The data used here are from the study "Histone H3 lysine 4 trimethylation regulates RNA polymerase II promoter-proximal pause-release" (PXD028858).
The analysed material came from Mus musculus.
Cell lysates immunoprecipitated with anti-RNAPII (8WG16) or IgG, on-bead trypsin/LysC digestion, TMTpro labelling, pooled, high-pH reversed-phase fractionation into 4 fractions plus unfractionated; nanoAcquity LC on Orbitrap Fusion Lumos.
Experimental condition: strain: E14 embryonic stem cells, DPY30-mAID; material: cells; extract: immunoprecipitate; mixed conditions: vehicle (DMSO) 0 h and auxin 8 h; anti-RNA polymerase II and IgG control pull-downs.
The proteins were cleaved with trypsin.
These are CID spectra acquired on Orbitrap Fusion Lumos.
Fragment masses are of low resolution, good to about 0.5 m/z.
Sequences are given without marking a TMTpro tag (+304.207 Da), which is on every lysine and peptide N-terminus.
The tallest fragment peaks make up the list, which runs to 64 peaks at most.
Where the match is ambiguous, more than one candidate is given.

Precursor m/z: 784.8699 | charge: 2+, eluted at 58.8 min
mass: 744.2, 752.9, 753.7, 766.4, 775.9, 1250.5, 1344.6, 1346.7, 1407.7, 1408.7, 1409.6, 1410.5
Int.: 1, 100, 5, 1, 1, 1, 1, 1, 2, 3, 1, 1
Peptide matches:
* SM(ox)AGYYQESGR (possible)
Peak assignments:
1250.5 → b8